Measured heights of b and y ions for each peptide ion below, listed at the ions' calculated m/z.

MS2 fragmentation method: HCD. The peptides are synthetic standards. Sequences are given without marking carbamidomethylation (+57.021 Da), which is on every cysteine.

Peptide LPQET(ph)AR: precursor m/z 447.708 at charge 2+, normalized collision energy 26
175.12; 30 = y1
211.14; 60 = b2
246.16; 80 = y2
342.64; 10 = y5^2
391.17; 999 = y6^2
427.17; 10 = y3
556.21; 40 = y4
684.27; 30 = y5
781.32; 120 = y6

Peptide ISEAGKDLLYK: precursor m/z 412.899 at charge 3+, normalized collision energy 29
147.11; 290 = y1
201.12; 100 = b2
310.18; 300 = y2
390.24; 40 = y6^2
418.75; 100 = y7^2
423.26; 80 = y3
454.27; 500 = y8^2
518.79; 90 = y9^2
536.34; 100 = y4
562.30; 999 = y10^2
651.37; 150 = y5
701.35; 90 = b7
779.47; 40 = y6
814.43; 140 = b8
836.49; 250 = y7
907.52; 370 = y8

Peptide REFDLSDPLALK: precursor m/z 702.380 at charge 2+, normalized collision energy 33
147.11; 190 = y1
260.20; 200 = y2
331.23; 150 = y3
432.20; 30 = b7^2
444.32; 20 = y4
480.72; 320 = b8^2
537.27; 40 = b9^2
541.37; 480 = y5
548.25; 170 = b4
572.79; 40 = b10^2
661.33; 20 = b5
748.36; 30 = b6
856.51; 40 = y8
863.39; 999 = b7
960.44; 40 = b8
1073.53; 100 = b9
1144.56; 220 = b10
1257.65; 70 = b11

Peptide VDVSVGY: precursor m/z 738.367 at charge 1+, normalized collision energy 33
182.08; 222 = y1
215.10; 999 = b2
239.10; 611 = y2
314.17; 611 = b3
338.17; 222 = y3
401.20; 777 = b4
425.20; 83 = y4
500.27; 83 = b5